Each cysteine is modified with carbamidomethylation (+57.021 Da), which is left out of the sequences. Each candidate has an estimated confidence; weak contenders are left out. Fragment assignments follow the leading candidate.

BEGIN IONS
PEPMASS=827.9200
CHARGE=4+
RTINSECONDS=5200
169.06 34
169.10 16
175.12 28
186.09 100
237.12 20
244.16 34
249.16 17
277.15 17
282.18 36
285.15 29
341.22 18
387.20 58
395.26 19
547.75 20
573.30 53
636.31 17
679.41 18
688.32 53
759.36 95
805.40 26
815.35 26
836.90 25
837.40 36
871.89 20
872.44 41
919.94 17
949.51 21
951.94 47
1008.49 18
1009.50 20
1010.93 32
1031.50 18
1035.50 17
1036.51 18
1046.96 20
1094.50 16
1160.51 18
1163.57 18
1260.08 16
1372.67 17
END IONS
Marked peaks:
169.06,b2-NH3
169.10,int PA
175.12,y1
186.09,b2
249.16,int YL-CO
277.15,int YL
282.18,int PAL
285.15,b3
341.22,int GVAI
387.20,y3
395.26,int PALL
573.30,y5
679.41,b7
688.32,y6
759.36,y7
872.44,y8
919.94,y17-CH4SO(2+)
951.94,y17(2+)
1008.49,y18(2+)
1035.50,y9
1036.51,y9 M+1
1163.57,y10
Possible identities:
1. GQVPALLLDDGTLLTEGVAIM(ox)QYLADSVPDR with a sodium ion in place of a proton (+21.982 Da) (unlocalised)	40%

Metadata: Proteolysis was carried out with trypsin. MS/MS on Orbitrap Fusion Lumos, fragmentation by HCD.